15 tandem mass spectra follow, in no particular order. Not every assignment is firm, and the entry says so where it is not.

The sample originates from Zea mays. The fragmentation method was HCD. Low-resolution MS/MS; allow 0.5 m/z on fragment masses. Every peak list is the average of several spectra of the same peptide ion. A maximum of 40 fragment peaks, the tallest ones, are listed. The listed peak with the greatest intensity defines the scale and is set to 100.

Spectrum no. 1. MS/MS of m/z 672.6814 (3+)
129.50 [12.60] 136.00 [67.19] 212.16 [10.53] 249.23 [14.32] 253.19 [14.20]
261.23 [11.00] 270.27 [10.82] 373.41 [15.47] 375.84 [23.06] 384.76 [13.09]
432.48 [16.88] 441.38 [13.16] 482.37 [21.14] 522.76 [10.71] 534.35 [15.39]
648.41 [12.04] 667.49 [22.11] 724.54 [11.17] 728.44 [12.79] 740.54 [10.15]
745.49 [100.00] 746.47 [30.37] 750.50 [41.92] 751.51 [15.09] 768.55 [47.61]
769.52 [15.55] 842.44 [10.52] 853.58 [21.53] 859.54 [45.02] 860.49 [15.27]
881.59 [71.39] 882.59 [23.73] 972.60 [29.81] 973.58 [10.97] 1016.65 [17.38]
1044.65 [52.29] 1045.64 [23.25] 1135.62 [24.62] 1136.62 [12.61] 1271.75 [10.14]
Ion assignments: 261.23 -> y2, 534.35 -> y4, 648.41 -> y5, 745.49 -> y6, 373.41 -> y6²⁺, 859.54 -> y7, 972.60 -> y8, 1135.62 -> y9, 270.27 -> b2, 482.37 -> b4, 667.49 -> b6, 384.76 -> b7²⁺, 881.59 -> b8, 441.38 -> b8²⁺, 1044.65 -> b9, 522.76 -> b9²⁺, 1271.75 -> b11, 728.44 -> y6-NH3, 842.44 -> y7-NH3, 253.19 -> b2-NH3, 750.50 -> b7-H2O, 432.48 -> b8-H2O²⁺, 740.54 -> a7, 746.47 -> y6 isotope, 860.49 -> y7 isotope, 882.59 -> b8 isotope, 973.58 -> y8 isotope, 1045.64 -> b9 isotope, 1136.62 -> y9 isotope
Possible sequences:
1. IRPDGQTLYLNPNSWNK [99%]

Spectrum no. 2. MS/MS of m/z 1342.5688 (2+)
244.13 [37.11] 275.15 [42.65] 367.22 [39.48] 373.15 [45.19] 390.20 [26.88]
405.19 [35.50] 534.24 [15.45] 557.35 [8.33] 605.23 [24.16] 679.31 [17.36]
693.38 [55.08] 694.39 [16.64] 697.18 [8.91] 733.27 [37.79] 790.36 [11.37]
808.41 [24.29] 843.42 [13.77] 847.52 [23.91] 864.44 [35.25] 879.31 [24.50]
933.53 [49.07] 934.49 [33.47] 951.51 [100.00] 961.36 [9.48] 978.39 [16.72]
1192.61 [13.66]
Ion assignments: 275.15 -> y2, 390.20 -> y3, 679.31 -> y6, 808.41 -> y7, 879.31 -> y8, 978.39 -> y9, 367.22 -> b3, 693.38 -> b6, 864.44 -> b8, 951.51 -> b9, 1192.61 -> b12, 373.15 -> y3-NH3, 961.36 -> y9-NH3, 847.52 -> b8-NH3, 933.53 -> b9-H2O, 790.36 -> b7-NH3 or y7-H2O, 694.39 -> b6 isotope, 934.49 -> b9-H2O isotope
Possible sequences:
1. HNDVVQNGSPSGNEEAAVAEDSSDQQ [90%]

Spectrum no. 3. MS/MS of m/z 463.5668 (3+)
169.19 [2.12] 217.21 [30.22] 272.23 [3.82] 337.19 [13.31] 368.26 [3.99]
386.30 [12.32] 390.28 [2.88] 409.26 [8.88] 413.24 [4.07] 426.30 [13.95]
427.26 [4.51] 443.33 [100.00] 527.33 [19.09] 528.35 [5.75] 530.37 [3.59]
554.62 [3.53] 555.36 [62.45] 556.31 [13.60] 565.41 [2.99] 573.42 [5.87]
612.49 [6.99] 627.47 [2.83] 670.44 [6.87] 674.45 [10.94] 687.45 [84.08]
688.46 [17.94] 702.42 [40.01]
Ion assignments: 272.23 -> y2, 386.30 -> y4, 443.33 -> y5, 687.45 -> y7, 337.19 -> b3, 169.19 -> b3²⁺, 555.36 -> b5, 702.42 -> b6, 368.26 -> y4-H2O, 426.30 -> y5-NH3, 573.42 -> y6-NH3, 670.44 -> y7-NH3, 390.28 -> b4-H2O, 674.45 -> a6, 427.26 -> y5-NH3 isotope, 556.31 -> b5 isotope, 688.46 -> y7 isotope
Possible sequences:
1. HQAAFFPFGGGPR [99%]

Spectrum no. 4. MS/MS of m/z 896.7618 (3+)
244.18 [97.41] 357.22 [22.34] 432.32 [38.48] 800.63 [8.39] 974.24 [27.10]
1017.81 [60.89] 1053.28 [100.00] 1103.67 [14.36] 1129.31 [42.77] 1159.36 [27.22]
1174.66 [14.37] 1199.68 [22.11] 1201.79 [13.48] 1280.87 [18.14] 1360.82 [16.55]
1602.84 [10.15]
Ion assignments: 244.18 -> y2, 432.32 -> y4, 1174.66 -> y11, 1360.82 -> y13, 1602.84 -> y16, 974.24 -> y20²⁺, 1017.81 -> y21²⁺, 1053.28 -> y22²⁺, 1159.36 -> y24²⁺, 1280.87 -> y26²⁺, 1129.31 -> b23²⁺
Possible sequences:
1. KQDLVASAEGSNGAADDTSRPADSTPK [90%]

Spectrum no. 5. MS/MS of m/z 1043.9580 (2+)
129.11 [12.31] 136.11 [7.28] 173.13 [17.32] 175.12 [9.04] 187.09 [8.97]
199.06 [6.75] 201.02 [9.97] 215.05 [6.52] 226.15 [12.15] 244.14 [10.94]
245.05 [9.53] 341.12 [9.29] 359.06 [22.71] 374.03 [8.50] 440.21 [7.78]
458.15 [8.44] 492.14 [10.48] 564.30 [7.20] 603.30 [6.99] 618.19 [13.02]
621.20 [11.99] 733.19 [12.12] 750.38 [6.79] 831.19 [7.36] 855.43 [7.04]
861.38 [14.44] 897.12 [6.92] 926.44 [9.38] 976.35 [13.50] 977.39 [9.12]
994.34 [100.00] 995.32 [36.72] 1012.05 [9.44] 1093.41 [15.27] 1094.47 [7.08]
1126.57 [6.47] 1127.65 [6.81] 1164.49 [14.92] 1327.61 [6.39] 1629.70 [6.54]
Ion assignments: 492.14 -> y4, 621.20 -> y5, 750.38 -> y6, 897.12 -> y7, 994.34 -> y8, 1164.49 -> y10, 1327.61 -> y11, 1629.70 -> y14, 244.14 -> b3, 359.06 -> b4, 458.15 -> b5, 603.30 -> y5-H2O, 733.19 -> y6-NH3, 226.15 -> b3-H2O, 341.12 -> b4-H2O, 440.21 -> b5-H2O, 976.35 -> b10-H2O or y8-H2O, 1093.41 -> y9 or b11, 136.11 -> Y immonium, 995.32 -> y8 isotope
Possible sequences:
1. GSVDVTNSYAVPFEEDDKD [99%]

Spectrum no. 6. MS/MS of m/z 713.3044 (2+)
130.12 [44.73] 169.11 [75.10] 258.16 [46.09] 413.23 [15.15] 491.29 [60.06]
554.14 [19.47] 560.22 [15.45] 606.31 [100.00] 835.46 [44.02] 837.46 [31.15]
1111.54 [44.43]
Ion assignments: 491.29 -> y4, 606.31 -> y5, 130.12 -> y1-NH3, 258.16 -> y2-NH3, 169.11 -> b2-H2O
Possible sequences:
1. GEEFEDLDDTQK [60%]

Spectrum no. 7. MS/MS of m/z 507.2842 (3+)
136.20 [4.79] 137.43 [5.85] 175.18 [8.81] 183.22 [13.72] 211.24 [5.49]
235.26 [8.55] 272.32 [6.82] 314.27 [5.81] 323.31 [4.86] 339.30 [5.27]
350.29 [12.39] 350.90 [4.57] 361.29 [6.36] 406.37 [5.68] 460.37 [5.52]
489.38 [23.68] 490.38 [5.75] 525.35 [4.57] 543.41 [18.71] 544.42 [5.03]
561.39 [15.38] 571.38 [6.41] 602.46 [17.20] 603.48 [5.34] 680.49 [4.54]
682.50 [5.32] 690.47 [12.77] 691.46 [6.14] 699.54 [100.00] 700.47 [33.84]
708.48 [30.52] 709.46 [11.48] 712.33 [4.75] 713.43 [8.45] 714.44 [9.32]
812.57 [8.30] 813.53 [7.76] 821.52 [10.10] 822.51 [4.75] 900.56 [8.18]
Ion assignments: 175.18 -> y1, 361.29 -> y3, 489.38 -> y4, 602.46 -> y5, 699.54 -> y6, 350.29 -> y6²⁺, 812.57 -> y7, 235.26 -> b2, 460.37 -> b4, 561.39 -> b5, 708.48 -> b6, 821.52 -> b7, 682.50 -> y6-NH3, 314.27 -> b3-H2O, 543.41 -> b5-H2O, 690.47 -> b6-H2O, 900.56 -> b8-H2O, 571.38 -> b10-H2O²⁺, 490.38 -> y4 isotope, 603.48 -> y5 isotope, 691.46 -> b6-H2O isotope, 700.47 -> y6 isotope, 709.46 -> b6 isotope, 822.51 -> b7 isotope
Possible sequences:
1. HPPQTFIPLQSVR [99%]

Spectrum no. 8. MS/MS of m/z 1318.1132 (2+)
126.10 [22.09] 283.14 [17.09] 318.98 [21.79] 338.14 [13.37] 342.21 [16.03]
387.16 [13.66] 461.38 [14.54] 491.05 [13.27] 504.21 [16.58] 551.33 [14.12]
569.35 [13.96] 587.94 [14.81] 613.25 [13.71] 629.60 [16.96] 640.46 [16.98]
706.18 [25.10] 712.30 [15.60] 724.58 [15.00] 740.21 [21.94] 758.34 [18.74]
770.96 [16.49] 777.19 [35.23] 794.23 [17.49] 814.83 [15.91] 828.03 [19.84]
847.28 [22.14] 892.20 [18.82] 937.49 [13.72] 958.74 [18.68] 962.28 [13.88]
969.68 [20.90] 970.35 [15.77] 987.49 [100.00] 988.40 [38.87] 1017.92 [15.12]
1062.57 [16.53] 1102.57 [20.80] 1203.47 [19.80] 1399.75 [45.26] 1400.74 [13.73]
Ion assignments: 504.21 -> y4, 777.19 -> y7, 987.49 -> y9, 1203.47 -> y11, 1399.75 -> y13, 318.98 -> b3, 892.20 -> b8, 970.35 -> y9-NH3, 962.28 -> b9-NH3, 551.33 -> a5, 1102.57 -> y10 or y21²⁺, 988.40 -> y9 isotope, 1400.74 -> y13 isotope
Possible sequences:
1. GNM[Oxidation]LFNQASAGEPVTDPISGEEVEK [90%]

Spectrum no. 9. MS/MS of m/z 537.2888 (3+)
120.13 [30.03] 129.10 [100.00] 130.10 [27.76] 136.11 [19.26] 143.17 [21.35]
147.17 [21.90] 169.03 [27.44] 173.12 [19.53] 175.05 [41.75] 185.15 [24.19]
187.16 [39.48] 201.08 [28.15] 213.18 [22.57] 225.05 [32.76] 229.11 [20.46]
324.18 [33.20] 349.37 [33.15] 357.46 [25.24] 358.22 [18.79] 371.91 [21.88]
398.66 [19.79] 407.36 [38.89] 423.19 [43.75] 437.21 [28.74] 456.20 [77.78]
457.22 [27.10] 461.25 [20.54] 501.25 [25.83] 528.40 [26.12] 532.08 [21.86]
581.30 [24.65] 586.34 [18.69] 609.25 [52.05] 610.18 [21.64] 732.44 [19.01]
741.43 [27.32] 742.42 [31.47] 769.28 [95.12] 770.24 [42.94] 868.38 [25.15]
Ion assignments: 175.05 -> y1, 423.19 -> y3, 609.25 -> y5, 769.28 -> y6, 868.38 -> y7, 741.43 -> y13²⁺, 461.25 -> b4, 742.42 -> b7, 371.91 -> b7²⁺, 501.25 -> b9²⁺, 732.44 -> y13-H2O²⁺, 169.03 -> b2-NH3, 120.13 -> F immonium, 610.18 -> y5 isotope, 770.24 -> y6 isotope
Possible sequences:
1. KGFKPALVC[Carbamidomethyl]ADTFR [99%]

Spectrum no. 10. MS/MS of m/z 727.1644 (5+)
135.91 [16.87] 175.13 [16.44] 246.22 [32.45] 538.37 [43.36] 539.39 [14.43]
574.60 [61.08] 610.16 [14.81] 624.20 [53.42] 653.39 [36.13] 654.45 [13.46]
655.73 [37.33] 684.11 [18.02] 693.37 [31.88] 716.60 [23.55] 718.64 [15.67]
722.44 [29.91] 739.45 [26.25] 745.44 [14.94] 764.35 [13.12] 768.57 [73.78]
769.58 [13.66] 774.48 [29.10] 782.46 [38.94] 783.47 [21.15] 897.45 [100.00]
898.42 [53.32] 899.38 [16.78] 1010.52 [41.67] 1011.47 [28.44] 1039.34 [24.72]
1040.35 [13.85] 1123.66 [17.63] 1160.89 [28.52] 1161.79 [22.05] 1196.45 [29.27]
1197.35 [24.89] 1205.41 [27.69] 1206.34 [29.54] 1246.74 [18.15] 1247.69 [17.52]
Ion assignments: 175.13 -> y1, 246.22 -> y2, 538.37 -> y4, 653.39 -> y5, 782.46 -> y6, 897.45 -> y7, 1010.52 -> y8, 1123.66 -> y9, 655.73 -> b17³⁺, 693.37 -> b18³⁺, 722.44 -> b19³⁺, 764.35 -> y6-H2O, 539.39 -> y4 isotope, 654.45 -> y5 isotope, 783.47 -> y6 isotope, 898.42 -> y7 isotope, 1011.47 -> y8 isotope
Possible sequences:
1. GLAWLHHGFQ[Deamidated]VPQIHQNLSSSAVLLDEDYEAR [45%]
2. GLAWLHHGFQVPQIHQN[Deamidated]LSSSAVLLDEDYEAR [20%]
3. GLAWLHHGFQVPQIHQ[Deamidated]NLSSSAVLLDEDYEAR [15%]
4. GLAWLHHGFQVPQ[Deamidated]IHQNLSSSAVLLDEDYEAR [10%]

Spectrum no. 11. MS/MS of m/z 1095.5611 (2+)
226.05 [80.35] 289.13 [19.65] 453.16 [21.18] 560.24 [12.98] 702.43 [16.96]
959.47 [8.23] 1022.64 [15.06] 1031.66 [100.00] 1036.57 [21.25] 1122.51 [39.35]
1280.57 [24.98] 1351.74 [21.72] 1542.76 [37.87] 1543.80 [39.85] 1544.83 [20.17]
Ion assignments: 289.13 -> y3, 560.24 -> y6, 702.43 -> y8, 1122.51 -> y12, 1351.74 -> y15, 1031.66 -> y22²⁺, 226.05 -> b3, 453.16 -> b5, 1542.76 -> b17-NH3, 1022.64 -> b23²⁺ or y22-H2O²⁺, 1280.57 -> y14 or b14, 1543.80 -> b17-NH3 isotope
Possible sequences:
1. GAPQVSGIEAASPDHAAATAVAAK [90%]

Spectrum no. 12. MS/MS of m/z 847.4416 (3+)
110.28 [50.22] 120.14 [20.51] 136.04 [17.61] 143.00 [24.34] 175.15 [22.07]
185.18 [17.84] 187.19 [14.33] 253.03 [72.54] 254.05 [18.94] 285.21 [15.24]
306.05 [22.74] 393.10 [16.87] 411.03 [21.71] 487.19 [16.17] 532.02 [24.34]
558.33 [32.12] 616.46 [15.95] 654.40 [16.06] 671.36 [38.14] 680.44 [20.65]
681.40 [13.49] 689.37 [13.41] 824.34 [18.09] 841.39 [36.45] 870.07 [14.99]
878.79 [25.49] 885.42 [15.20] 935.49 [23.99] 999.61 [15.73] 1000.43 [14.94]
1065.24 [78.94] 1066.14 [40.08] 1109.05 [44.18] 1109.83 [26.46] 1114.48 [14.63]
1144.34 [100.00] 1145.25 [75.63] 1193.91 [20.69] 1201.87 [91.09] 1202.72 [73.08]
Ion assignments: 175.15 -> y1, 487.19 -> y5, 558.33 -> y6, 671.36 -> y7, 885.42 -> y9, 616.46 -> y17³⁺, 1065.24 -> y20²⁺, 1109.05 -> y21²⁺, 1144.34 -> y22²⁺, 1201.87 -> y23²⁺, 253.03 -> b2, 411.03 -> b4, 532.02 -> b10²⁺, 689.37 -> b13²⁺, 878.79 -> b16²⁺, 935.49 -> b17²⁺, 654.40 -> y7-NH3, 306.05 -> b3-H2O, 393.10 -> b4-H2O, 680.44 -> b13-H2O²⁺, 870.07 -> b16-H2O²⁺, 841.39 -> prec-H2O³⁺, 136.04 -> Y immonium
Possible sequences:
1. HDASPSVRPDLTTYN[Deamidated]TLLAAAAVR [99%]

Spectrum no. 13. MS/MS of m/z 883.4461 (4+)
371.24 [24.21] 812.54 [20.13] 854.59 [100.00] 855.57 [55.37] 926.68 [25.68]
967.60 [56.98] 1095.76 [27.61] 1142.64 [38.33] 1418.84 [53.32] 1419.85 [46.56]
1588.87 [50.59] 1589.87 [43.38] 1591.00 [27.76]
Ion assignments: 812.54 -> y7, 1589.87 -> y14, 854.59 -> b8, 967.60 -> b9, 1095.76 -> b10, 1588.87 -> b29²⁺, 855.57 -> b8 isotope, 1591.00 -> y14 isotope
Possible sequences:
1. FQSHAVLALQEAAEAYLVGLFEDTN[Deamidated]LC[Carbamidomethyl]AIHAK [40%]
2. FQSHAVLALQ[Deamidated]EAAEAYLVGLFEDTNLC[Carbamidomethyl]AIHAK [15%]

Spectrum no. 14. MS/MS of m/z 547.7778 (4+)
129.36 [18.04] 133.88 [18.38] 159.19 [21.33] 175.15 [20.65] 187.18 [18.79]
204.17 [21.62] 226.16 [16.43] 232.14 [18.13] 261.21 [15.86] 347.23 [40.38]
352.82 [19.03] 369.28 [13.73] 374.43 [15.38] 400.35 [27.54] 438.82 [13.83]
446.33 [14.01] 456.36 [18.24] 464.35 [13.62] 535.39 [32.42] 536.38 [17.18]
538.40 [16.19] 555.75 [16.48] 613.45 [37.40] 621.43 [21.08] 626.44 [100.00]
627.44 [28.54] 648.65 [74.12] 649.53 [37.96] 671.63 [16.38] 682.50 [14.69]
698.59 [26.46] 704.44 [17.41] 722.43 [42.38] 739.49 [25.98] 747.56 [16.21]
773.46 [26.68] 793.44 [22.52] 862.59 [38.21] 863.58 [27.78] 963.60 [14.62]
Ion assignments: 175.15 -> y1, 400.35 -> y4, 626.44 -> y6, 739.49 -> y7, 438.82 -> y8²⁺, 963.60 -> y9, 698.59 -> y13²⁺, 621.43 -> b6, 722.43 -> b7, 793.44 -> b8, 613.45 -> b12²⁺, 704.44 -> b7-H2O, 627.44 -> y6 isotope
Possible sequences:
1. GHPQSNTAVSVFSHLPEGPAR [99%]

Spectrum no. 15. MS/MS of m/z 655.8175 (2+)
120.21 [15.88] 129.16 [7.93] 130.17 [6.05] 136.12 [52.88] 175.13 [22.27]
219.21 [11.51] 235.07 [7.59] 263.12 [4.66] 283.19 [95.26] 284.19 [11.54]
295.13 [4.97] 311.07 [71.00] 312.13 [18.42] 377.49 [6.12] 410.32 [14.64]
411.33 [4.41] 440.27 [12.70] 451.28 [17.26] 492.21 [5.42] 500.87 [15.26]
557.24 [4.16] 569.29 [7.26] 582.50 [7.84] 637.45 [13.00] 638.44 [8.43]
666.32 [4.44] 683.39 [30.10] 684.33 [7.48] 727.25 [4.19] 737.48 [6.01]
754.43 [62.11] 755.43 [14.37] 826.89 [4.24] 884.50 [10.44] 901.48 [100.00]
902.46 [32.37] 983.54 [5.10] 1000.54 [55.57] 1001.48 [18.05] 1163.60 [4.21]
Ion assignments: 175.13 -> y1, 440.27 -> y3, 569.29 -> y4, 683.39 -> y5, 754.43 -> y6, 901.48 -> y7, 451.28 -> y7²⁺, 1000.54 -> y8, 500.87 -> y8²⁺, 1163.60 -> y9, 582.50 -> y9²⁺, 311.07 -> b2, 410.32 -> b3, 557.24 -> b4, 295.13 -> y2-NH3, 666.32 -> y5-NH3, 737.48 -> y6-NH3, 884.50 -> y7-NH3, 983.54 -> y8-NH3, 283.19 -> a2, 136.12 -> Y immonium, 411.33 -> b3 isotope, 684.33 -> y5 isotope, 755.43 -> y6 isotope, 902.46 -> y7 isotope, 1001.48 -> y8 isotope
Possible sequences:
1. FYVFANEQHR [99%]